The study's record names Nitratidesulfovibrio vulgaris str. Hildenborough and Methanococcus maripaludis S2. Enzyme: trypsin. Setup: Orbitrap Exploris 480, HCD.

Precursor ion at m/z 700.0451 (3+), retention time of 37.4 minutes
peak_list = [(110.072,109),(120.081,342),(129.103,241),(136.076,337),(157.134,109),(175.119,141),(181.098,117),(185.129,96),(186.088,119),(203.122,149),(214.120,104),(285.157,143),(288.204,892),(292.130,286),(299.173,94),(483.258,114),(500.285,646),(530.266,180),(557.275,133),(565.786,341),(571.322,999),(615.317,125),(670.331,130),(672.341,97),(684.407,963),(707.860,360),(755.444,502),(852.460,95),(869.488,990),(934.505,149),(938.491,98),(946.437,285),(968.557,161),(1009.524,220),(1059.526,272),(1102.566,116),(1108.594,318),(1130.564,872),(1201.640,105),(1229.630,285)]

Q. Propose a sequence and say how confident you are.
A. GNDQVRFELAVNALAPDLR (99%)

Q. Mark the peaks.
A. 120.08: immonium F | 157.13: internal LA-CO | 175.12: y1 | 185.13: internal LA | 186.09: internal NA | 214.12: internal VN | 285.16: internal AVN | 288.20: y2 | 299.17: internal NAL | 483.26: y4-NH3 | 500.29: y4 | 530.27: b9²⁺ | 557.28: b10-NH3²⁺ | 565.79: b10²⁺ | 571.32: y5 | 615.32: b11²⁺ | 670.33: b6 | 672.34: b12²⁺ | 684.41: y6 | 707.86: b13²⁺ | 755.44: y7 | 852.46: y8-NH3 | 869.49: y8 | 946.44: b8 | 968.56: y9 | 1059.53: b9 | 1102.57: a10 | 1130.56: b10 | 1201.64: a11 | 1229.63: b11

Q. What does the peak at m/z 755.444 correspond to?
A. Identity of m/z 755.444: y7 - the last 7 residues (ALAPDLR), charge 1+.

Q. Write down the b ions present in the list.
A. b6, b8, b9, b10, b11, b12 and b13.